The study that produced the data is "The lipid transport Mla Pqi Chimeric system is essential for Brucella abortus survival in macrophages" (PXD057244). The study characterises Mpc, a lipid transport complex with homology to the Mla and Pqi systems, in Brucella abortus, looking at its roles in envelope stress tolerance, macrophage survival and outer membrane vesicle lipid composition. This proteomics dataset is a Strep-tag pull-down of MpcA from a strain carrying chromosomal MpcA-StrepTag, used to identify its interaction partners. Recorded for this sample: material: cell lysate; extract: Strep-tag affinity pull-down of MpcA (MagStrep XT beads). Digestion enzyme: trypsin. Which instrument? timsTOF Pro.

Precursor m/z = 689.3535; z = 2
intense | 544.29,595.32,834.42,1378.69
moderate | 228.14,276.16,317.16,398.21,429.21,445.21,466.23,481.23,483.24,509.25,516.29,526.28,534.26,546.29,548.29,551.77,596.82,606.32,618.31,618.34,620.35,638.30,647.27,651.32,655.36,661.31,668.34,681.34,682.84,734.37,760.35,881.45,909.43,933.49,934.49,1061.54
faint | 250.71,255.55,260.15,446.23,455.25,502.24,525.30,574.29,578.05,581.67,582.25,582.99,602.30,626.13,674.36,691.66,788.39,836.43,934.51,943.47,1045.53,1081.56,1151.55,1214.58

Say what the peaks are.
276.16: y2 +EK | 618.34: y6 | 834.42: y8 +TD | 933.49: y9 +V | 1061.54: y10 +Q | 595.32: y11^2 +K | 445.21: b4 | 544.29: b5 +V | 760.35: b7 +TD | 551.77: b11^2 | 526.28: b5-18 | 1214.58: b12-17 | 516.29: a5 | 934.49: y9+i

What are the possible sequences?
GMKQVTDTGAIEK (confidence 0.99)

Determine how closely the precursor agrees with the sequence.
By calculation the m/z is 689.3558, which means an error of -3.3 ppm.